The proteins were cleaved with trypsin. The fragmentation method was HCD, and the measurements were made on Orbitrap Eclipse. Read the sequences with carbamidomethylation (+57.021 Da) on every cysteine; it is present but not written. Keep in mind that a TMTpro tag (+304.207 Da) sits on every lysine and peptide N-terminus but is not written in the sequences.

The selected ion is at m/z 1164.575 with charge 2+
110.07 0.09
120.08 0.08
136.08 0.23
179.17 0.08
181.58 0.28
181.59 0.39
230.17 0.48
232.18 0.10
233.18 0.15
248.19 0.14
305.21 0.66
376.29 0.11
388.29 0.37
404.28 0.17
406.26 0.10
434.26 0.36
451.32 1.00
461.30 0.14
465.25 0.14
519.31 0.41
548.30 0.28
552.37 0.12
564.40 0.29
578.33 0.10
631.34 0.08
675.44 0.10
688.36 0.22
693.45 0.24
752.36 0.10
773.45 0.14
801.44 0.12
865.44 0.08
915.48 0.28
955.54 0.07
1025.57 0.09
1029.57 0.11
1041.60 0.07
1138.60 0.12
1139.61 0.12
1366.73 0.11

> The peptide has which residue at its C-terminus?
K = lysine.

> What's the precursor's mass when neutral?
The expression (m/z − 1.00728) × 2 evaluates to 2327.135 Da.

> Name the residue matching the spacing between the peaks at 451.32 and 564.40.
It works out to 113.08, which fits leucine or isoleucine (L/I) (residue mass 113.08).

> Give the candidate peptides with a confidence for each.
ENM(ox)GININS(ph)FDELK
Certainty: firm

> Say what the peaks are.
mz,ion
120.08,imm F
305.21,whole tag
406.26,a_1
434.26,b_1
451.32,y_1
548.30,b_2
564.40,y_2
631.34,b_3-CH4SO
675.44,y_3-H2O
688.36,b_4-CH4SO
693.45,y_3
752.36,b_4
801.44,b_5-CH4SO
865.44,b_5
915.48,b_6-CH4SO
955.54,y_5
1138.60,y_7-H3PO4
1139.61,y_7-H3PO4 isotope